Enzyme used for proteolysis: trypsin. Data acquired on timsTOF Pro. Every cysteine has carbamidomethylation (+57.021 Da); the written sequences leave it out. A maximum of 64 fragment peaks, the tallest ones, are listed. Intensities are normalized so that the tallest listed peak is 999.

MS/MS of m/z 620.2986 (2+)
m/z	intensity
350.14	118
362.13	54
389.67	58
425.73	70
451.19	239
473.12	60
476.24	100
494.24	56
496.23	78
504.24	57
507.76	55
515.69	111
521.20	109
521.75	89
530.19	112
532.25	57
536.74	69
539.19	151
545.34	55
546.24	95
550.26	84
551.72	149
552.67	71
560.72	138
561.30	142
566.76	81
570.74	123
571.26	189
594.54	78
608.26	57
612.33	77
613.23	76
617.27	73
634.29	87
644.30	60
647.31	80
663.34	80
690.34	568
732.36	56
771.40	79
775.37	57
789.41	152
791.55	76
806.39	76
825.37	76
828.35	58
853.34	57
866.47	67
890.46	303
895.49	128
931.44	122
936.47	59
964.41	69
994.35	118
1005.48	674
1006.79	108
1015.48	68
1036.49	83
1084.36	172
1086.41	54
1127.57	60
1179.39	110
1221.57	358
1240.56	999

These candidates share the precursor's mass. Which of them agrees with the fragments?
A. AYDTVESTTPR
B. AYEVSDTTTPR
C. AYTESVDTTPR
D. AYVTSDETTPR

AYDTVESTTPR, option A. b and y ions matched to peaks: 8 for A, 3 for B, 1 for C and 1 for D.

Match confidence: high, 99%
Peak annotations:
1005.48,y9
690.34,y6
890.46,y8
451.19,b4
789.41,y7
561.30,y5
350.14,b3
550.26,b5
771.40,y7-H2O
532.25,b5-H2O
494.24,y9-H2O^2+